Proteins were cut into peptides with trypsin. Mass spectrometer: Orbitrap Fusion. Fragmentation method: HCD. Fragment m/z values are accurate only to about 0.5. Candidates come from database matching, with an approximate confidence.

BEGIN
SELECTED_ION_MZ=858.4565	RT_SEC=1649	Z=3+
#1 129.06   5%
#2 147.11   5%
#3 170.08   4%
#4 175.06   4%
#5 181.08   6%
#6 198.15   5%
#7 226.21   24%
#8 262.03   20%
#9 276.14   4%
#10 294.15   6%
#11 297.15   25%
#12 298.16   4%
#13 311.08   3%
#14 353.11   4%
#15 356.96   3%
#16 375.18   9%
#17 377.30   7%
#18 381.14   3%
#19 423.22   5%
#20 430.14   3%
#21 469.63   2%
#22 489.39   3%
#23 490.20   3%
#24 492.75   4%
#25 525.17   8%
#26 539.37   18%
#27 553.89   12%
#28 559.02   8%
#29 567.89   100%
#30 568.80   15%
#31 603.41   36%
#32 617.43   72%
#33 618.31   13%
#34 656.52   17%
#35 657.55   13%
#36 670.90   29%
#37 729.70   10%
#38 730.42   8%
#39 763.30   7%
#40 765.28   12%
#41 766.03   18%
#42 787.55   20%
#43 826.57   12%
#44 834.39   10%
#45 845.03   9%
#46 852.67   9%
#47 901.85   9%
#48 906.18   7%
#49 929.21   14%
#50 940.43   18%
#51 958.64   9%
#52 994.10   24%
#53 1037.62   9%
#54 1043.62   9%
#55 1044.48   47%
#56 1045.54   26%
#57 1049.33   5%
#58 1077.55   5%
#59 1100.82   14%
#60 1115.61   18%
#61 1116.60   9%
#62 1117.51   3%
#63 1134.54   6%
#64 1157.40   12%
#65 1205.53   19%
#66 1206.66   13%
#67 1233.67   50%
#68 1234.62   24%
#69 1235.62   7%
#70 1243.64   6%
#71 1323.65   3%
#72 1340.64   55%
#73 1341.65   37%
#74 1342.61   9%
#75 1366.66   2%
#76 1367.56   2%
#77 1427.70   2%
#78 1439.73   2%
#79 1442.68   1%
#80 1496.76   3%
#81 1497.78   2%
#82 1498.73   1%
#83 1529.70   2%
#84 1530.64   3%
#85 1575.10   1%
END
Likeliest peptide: IHRQIYEHGVPQAPLAVTGETEK
ID confidence: confident
Molecular formula: C114H181N33O35
Error: +3.1 ppm
Explained intensity: 55%
Backbone bonds with an ion: 12 of 22
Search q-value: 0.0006
Neutral mass: 2572.348 Da
Order taken from the database: I1-E7, P14-L15, V17-E20
What each peak is:
147.11 y1
276.14 y2
377.30 y3
763.30 y7
834.39 y8
1044.48 y10
1115.61 y11
1243.64 y12
1340.64 y13
670.90 y13++
1439.73 y14
1496.76 y15
940.43 b7
1077.55 b8
539.37 b8++
1134.54 b9
567.89 b9++
1233.67 b10
617.43 b10++
729.70 b12++
1529.70 b13
765.28 b13++
906.18 b16++
129.06 y1-H2O
1323.65 y13-NH3
852.67 parent-H2O+++
1045.54 y10 13C
1116.60 y11 13C
1234.62 b10 13C
1341.65 y13 13C
1497.78 y15 13C